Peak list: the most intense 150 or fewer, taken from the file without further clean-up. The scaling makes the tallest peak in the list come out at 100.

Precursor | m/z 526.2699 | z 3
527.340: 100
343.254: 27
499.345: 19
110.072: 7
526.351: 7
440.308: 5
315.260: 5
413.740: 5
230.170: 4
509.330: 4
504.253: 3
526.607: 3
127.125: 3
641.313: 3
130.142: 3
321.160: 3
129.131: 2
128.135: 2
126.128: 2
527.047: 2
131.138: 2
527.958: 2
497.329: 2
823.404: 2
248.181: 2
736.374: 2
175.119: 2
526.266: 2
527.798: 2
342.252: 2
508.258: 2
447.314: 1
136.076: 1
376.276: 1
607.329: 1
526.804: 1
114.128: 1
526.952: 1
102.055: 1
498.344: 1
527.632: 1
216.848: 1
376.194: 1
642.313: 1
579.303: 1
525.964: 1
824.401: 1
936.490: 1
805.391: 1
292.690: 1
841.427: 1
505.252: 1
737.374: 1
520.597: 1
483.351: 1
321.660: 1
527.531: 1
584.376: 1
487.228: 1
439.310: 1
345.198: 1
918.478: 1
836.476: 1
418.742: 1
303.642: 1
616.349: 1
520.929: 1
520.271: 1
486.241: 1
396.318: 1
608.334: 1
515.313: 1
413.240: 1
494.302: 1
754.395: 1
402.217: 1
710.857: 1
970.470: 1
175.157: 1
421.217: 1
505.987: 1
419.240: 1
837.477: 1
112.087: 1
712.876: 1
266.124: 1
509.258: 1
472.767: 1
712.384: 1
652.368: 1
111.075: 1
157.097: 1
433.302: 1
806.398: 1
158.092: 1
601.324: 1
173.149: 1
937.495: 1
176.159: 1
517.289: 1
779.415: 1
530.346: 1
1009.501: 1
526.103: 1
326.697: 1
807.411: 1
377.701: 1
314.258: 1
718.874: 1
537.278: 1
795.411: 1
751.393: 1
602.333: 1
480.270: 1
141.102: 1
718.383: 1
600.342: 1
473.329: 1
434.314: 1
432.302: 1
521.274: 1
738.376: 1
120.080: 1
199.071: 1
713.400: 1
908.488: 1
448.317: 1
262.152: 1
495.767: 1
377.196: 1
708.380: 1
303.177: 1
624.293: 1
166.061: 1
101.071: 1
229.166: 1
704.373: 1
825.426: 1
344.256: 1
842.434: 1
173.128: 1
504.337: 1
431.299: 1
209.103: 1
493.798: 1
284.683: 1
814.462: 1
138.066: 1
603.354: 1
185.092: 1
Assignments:
- 110.072: Imm-H
- 230.170: intact tag
- 504.253: y(4)
- 127.125: reporter
- 641.313: y(5)
- 130.142: reporter
- 321.160: y(5)++
- 129.131: reporter
- 128.135: reporter
- 126.128: reporter
- 131.138: reporter
- 823.404: b(5)
- 736.374: b(4)
- 175.119: y(1)
- 526.266: parent+++
- 508.258: b(2)
- 136.076: Imm-Y
- 607.329: b(3)
- 102.055: Imm-E
- 376.194: y(3)
- 642.313: y(5) isotope
- 824.401: b(5) isotope
- 936.490: b(6)
- 805.391: b(5)-H2O
- 841.427: y(7)
- 505.252: y(4) isotope
- 737.374: b(4) isotope
- 520.597: parent-NH3+++
- 321.660: y(5)++ isotope
- 487.228: y(4)-NH3
- 345.198: b(1)
- 918.478: b(6)-H2O
- 520.929: parent-NH3+++ isotope
- 520.271: parent-H2O+++
- 486.241: y(4)-H2O
- 608.334: b(3) isotope
- 754.395: y(6)
- 970.470: y(8)
- 421.217: y(7)++
- 112.087: Imm-R-NH3
- 509.258: b(2) isotope
- 111.075: Imm-H isotope
- 806.398: b(5)-H2O isotope
- 158.092: y(1)-NH3
- 937.495: b(6) isotope
- 377.701: y(6)++
- 537.278: b(7)++
- 795.411: a(5)
- 480.270: a(2)
- 738.376: b(4) 2nd isotope
- 908.488: a(6)
- 262.152: y(2)
- 377.196: y(3) isotope
- 708.380: a(4)
- 101.071: Imm-Q
- 842.434: y(7) isotope
Assignment: [+229.1629]-DYVESLHQNSR
Certainty: firm
Lower-ranked matches: nothing close
Measured neutral mass: 1575.788 Da | Order not fixed by the main ion series: none

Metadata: Derived from Rattus norvegicus. Sample details: material: adenohypophysis; multiplexed conditions: negative control and GnRH (gonadorelin) treated. The digesting enzyme was trypsin. Precursors were fragmented using HCD; instrument: Q Exactive HF.